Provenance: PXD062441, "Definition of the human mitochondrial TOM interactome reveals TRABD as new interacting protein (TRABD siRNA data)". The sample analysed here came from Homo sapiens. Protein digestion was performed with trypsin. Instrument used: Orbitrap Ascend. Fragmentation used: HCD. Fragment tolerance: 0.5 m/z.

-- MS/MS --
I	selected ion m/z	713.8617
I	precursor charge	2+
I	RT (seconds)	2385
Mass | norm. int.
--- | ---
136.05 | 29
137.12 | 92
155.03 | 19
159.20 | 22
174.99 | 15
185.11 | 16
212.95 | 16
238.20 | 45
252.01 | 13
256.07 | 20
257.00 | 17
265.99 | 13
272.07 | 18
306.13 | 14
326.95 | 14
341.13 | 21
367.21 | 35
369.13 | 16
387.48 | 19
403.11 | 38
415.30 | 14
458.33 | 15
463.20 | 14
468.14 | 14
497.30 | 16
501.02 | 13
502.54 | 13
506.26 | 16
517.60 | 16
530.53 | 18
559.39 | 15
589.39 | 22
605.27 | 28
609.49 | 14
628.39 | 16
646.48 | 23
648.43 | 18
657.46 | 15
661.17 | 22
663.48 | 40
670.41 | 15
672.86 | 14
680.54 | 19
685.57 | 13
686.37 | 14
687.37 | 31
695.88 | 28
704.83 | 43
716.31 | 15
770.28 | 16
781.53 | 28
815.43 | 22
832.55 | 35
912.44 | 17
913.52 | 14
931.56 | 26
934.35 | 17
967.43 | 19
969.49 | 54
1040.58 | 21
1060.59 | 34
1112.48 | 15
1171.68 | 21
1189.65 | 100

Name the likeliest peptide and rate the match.
TK[Label:13C(6)15N(2)]EEVNEWFTK[Label:13C(6)15N(2)] 99%

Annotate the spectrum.
137.12 = y1-H2O, 159.20 = immonium W, 238.20 = b2, 367.21 = b3, 403.11 = y3, 589.39 = y4, 663.48 = y10++, 704.83 = parent-H2O++, 815.43 = y6-NH3, 832.55 = y6, 931.56 = y7, 1060.59 = y8, 1171.68 = b9, 1189.65 = y9

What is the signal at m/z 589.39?
The peak at m/z 589.39 belongs to y4, i.e. the last 4 residues (WFTK), charge 1+.

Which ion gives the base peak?
The peak at m/z 1189.65 is y9: the last 9 residues (EEVNEWFTK), charge 1+.

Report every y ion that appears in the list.
y3, y4, y6, y7, y8, y9 and y10.